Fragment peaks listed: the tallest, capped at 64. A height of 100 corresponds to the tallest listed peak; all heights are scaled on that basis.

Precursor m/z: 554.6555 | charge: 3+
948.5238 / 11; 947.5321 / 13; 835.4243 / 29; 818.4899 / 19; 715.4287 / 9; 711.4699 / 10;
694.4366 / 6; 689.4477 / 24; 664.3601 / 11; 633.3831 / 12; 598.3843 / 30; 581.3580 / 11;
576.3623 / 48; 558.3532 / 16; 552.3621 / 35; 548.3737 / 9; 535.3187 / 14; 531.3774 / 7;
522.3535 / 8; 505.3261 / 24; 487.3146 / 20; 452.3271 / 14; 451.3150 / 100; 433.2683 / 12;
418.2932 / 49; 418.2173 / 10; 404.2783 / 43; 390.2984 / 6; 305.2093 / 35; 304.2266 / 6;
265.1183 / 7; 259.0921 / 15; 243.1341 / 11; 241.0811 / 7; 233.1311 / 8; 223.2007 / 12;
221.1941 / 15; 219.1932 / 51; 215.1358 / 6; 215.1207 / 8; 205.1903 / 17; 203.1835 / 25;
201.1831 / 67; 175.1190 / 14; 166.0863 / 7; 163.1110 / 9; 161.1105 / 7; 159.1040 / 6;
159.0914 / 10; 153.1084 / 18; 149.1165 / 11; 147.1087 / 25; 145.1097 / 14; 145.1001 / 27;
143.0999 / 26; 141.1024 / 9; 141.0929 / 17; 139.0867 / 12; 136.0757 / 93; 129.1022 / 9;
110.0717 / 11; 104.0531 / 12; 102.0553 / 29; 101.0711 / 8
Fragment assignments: 451.3150 [y1], 136.0757 [imm. Y], 418.2932 [b1], 576.3623 [b3], 552.3621 [y2], 305.2093 [tag ion], 102.0553 [imm. E], 505.3261 [b2], 689.4477 [b4], 487.3146 [b2-H2O], 818.4899 [b5], 558.3532 [b3-H2O], 947.5321 [b6], 548.3737 [a3], 715.4287 [y3], 390.2984 [a1]
Rank 1: [iTRAQ8plex]-LSALEEYTK[iTRAQ8plex]
Conf.: 0.99
Theoretical neutral mass: 1660.9497 Da
Mass error: -3.0 ppm
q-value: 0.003
From protein: Apolipoprotein A-I (APOA1, P02647)
Position in protein: 254-262
Residues the ladder does not order: none

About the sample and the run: Taxon: Homo sapiens. Sample details: material: uterosacral ligament connective tissue. Digested with trypsin. The mass spectrometer used for acquisition was Q Exactive.